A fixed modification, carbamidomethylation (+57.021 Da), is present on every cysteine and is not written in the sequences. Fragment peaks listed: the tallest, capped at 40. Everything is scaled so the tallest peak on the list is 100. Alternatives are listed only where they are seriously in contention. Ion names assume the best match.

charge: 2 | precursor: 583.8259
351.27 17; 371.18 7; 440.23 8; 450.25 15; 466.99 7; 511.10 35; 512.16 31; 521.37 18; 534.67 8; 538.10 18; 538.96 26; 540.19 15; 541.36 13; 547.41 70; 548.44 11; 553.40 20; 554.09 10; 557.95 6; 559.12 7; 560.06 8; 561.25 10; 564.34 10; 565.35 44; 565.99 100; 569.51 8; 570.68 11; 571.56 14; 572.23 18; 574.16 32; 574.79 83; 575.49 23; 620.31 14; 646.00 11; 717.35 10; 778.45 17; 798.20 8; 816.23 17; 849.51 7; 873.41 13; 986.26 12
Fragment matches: 351.27 y3 +GLR(+6), 450.25 y4 +V, 521.37 y5 +A, 620.31 y6 +V, 778.45 y8 +SA, 849.51 y9 +A, 547.41 b6, 717.35 b8 +VA, 816.23 b9 +V, 873.41 b10 +G, 466.99 y10-H2O²⁺, 371.18 b4-H2O, 798.20 b9-H2O, 574.79 precursor-H2O²⁺, 548.44 b6 iso1
Likeliest peptide: DTTASAVAVGLR(+6)
Match probability: 99%
Error: -2.2 ppm
Explained intensity: 39%
Cleavages seen: 7 of 11
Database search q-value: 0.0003
Source protein: Trifunctional enzyme subunit alpha, mitochondrial (Hadha, Q8BMS1)
Position in protein: 520-531
Protein's organism: Mus musculus
Neutral mass: 1165.637 Da
Order not shown by the fragments: D1-T3, S5-A6, L11-R12

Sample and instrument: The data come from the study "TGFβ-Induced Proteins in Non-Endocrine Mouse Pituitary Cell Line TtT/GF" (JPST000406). Organism of origin: Mus musculus. Enzyme used for proteolysis: trypsin. Mass spectrometer used: LTQ Orbitrap. Fragments were measured at unit resolution, so match them within 0.5 m/z.